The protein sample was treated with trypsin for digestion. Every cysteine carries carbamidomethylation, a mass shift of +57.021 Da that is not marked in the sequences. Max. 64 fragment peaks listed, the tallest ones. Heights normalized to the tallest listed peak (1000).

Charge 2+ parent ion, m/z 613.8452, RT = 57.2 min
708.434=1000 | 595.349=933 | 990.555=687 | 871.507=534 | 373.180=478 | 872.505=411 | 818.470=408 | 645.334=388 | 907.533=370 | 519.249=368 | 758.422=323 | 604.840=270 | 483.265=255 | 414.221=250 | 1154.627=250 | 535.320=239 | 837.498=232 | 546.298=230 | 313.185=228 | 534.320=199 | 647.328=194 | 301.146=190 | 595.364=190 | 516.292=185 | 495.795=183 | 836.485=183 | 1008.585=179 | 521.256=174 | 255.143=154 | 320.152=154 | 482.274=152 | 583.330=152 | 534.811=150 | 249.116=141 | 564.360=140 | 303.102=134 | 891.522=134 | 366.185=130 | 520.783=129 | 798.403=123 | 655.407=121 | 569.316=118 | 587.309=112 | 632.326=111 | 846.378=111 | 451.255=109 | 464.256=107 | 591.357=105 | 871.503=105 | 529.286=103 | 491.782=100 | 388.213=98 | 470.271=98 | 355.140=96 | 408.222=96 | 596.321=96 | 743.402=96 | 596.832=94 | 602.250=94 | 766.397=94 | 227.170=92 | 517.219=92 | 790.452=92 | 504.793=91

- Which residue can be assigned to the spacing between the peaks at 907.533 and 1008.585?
  That is a gap of 101.052, so it matches threonine (T) (residue mass 101.048).

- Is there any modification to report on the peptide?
  No, nothing to report.

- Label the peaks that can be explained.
  y2 at 255.143 | y4 at 482.274 | y5 at 595.349 | y6 at 708.434 | y7 at 836.485 | y8 at 907.533 | y9 at 1008.585 | y9²⁺ at 504.793 | b3 at 320.152 | b5 at 519.249 | b6 at 632.326 | y4-H2O at 464.256 | y9-H2O at 990.555 | y9-H2O²⁺ at 495.795 | y10-H2O²⁺ at 569.316 | b4-H2O at 373.180 | b10-H2O²⁺ at 546.298 | precursor-H2O²⁺ at 604.840 | internal-TAQ at 301.146 | internal-AQI at 313.185

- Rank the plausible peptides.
  AFTAQIIINHV (very strong)

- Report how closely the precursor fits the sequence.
  The calculated m/z is 613.8482, so the error is -4.9 ppm.

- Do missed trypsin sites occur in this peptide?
  Missed cleavages: none.

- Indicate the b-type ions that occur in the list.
  b3, b5 and b6.